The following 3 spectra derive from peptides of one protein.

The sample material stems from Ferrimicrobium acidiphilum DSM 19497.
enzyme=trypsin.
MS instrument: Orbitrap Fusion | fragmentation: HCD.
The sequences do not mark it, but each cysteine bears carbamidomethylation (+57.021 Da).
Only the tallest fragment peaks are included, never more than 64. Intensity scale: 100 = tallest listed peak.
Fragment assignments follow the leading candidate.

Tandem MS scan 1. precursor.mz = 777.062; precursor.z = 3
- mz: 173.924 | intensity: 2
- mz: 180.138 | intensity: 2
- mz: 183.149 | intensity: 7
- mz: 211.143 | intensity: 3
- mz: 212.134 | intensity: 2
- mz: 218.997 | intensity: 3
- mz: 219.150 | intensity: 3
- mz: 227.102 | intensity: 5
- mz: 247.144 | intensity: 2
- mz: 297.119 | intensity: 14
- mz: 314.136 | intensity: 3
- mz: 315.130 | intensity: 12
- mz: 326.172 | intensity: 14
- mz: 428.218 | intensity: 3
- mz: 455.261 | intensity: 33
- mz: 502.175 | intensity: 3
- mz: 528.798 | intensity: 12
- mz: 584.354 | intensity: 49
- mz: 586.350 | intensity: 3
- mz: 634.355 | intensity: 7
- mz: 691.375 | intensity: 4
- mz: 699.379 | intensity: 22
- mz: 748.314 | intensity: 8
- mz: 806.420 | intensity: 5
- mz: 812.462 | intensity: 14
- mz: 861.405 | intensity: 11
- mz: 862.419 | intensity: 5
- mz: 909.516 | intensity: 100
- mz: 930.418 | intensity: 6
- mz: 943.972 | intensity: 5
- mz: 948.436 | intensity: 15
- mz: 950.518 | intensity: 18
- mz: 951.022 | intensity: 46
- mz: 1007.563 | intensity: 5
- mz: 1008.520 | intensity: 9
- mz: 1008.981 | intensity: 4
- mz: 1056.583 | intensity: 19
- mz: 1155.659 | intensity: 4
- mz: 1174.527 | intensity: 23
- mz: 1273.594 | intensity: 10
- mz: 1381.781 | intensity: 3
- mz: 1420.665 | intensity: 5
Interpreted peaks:
- y5, 584.354
- y6, 699.379
- y7, 812.462
- y8, 909.516
- y8²⁺, 455.261
- y9, 1056.583
- y9²⁺, 528.798
- y10, 1155.659
- y12²⁺, 691.375
- b2, 247.144
- b6, 748.314
- b7, 861.405
- b8, 948.436
- b10, 1174.527
- b11, 1273.594
- b12, 1420.665
- b8-H2O, 930.418
- a2, 219.150
- PI-CO internal, 183.149
- PI internal, 211.143
- PE internal, 227.102
- SPE internal, 314.136
- PEV internal, 326.172
- DEQE internal, 502.175
Possible identities:
#1 FVDEQEISPEVFPIDPALQR (0.99)

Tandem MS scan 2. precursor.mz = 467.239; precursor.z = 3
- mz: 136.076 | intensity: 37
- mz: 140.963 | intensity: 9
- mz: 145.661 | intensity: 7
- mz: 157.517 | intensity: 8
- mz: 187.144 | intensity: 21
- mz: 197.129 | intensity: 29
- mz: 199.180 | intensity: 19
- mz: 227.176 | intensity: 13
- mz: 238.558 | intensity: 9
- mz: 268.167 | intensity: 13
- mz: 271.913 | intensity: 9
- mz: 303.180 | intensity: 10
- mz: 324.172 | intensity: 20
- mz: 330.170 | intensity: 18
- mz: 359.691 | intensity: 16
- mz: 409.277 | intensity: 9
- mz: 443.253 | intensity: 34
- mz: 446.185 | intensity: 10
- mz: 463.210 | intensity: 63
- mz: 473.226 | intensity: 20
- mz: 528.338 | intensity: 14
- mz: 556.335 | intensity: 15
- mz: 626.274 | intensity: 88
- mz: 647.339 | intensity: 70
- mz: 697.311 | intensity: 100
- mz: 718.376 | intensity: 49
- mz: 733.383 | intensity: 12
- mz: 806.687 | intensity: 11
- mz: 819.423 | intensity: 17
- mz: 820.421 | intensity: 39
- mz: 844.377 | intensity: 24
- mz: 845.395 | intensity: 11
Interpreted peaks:
- y2, 303.180
- y3, 463.210
- y4, 626.274
- y5, 697.311
- y6, 844.377
- b2, 227.176
- b4, 443.253
- b5, 556.335
- y3-NH3, 446.185
- a2, 199.180
- a5, 528.338
- imm Y, 136.076
Possible identities:
#1 IITDIFAYCQR (0.99)

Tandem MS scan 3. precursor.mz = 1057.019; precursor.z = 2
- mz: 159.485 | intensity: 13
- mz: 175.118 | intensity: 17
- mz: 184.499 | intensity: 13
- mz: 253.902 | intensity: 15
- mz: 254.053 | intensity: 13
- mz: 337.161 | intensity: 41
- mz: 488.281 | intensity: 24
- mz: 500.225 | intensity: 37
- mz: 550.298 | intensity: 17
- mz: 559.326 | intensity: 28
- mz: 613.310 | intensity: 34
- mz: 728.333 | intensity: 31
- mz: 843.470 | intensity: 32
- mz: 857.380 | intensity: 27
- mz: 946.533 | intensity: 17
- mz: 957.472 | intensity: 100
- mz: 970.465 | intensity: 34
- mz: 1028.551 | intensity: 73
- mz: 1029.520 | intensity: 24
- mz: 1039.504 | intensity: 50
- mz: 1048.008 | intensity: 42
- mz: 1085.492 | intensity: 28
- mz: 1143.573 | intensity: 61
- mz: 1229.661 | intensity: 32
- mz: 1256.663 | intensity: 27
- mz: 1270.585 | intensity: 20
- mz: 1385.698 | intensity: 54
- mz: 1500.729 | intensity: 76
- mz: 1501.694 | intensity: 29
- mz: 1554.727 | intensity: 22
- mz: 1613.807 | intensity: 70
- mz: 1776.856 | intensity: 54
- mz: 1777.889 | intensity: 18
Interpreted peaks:
- y1, 175.118
- y4, 488.281
- y5, 559.326
- y9, 843.470
- y11, 1028.551
- y12, 1143.573
- y13, 1256.663
- y14, 1385.698
- y15, 1500.729
- y16, 1613.807
- y17, 1776.856
- y18²⁺, 957.472
- b3, 337.161
- b4, 500.225
- b5, 613.310
- b6, 728.333
- b7, 857.380
- b8, 970.465
- b9, 1085.492
- b11, 1270.585
- b15, 1554.727
- parent-H2O²⁺, 1048.008
Possible identities:
#1 AQHYLDEIDGQGGAVAAIER (0.99)

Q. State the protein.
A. Methylmalonyl-CoA mutase (scpA1, A0A0D8FXW3).

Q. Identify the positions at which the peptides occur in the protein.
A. IITDIFAYCQR (187-197), AQHYLDEIDGQGGAVAAIER (388-407), FVDEQEISPEVFPIDPALQR (438-457).

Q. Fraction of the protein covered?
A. Residues covered: 51; residues in the protein: 523; coverage: 10%.